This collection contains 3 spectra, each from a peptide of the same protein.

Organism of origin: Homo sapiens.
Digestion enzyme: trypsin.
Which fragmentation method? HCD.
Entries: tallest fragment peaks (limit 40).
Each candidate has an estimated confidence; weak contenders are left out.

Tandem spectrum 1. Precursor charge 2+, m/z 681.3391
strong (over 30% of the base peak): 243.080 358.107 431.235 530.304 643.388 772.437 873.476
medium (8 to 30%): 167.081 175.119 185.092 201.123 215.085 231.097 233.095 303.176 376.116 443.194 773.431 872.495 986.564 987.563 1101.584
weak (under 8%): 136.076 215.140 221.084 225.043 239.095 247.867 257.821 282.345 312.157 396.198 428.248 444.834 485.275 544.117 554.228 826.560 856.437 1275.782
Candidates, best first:
  EMDITQ(deam)LVQQR, almost certain
Interpreted peaks:
175.119	y1
215.140	internal IT
231.097	internal TQ(deam)
233.095	a2
243.080	b2-H2O
303.176	y2
358.107	b3-H2O
376.116	b3
431.235	y3
485.275	y8-NH3++
530.304	y4
643.388	y5
772.437	y6
873.476	y7
986.564	y8
1101.584	y9

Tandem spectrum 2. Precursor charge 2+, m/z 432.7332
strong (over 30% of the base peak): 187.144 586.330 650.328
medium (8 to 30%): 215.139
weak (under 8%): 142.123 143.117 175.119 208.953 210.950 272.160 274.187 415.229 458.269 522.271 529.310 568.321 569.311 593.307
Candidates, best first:
  TIGATM(ox)VR, almost certain
Interpreted peaks:
175.119	y1
187.144	a2
215.139	b2
272.160	b3
274.187	y2
458.269	y4-CH4SO
522.271	y4
529.310	y5-CH4SO
586.330	y6-CH4SO
593.307	y5
650.328	y6

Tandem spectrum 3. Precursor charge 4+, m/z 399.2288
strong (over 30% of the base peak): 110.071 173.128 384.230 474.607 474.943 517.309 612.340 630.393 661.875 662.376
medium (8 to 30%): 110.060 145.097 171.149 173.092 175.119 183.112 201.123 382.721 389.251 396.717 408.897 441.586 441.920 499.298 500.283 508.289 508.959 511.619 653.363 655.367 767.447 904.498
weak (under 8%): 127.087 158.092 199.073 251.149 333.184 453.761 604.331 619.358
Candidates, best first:
  ATVVYRHHLQLTR, almost certain
Interpreted peaks:
110.071	imm H
145.097	a2
158.092	y1-NH3
173.092	b2
173.128	internal TV-CO
175.119	y1
183.112	internal TV-H2O
201.123	internal TV
251.149	internal HL
384.230	y6++
389.251	y3
441.586	y10+++
441.920	y10+++ iso1
474.607	y11+++
474.943	y11+++ iso1
499.298	y4-H2O
500.283	y4-NH3
508.289	y12+++
517.309	y4
612.340	y9++
630.393	y5
653.363	y10-NH3++
661.875	y10++
662.376	y10++ iso1
767.447	y6

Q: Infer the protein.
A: Bone morphogenetic protein 15 (BMP15, O95972).

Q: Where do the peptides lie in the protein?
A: TIGATMVR (89-96), ATVVYRHHLQLTR (133-145), EMDITQLVQQR (183-193).

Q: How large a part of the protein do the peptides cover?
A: A total of 32 of 392 residues (8%).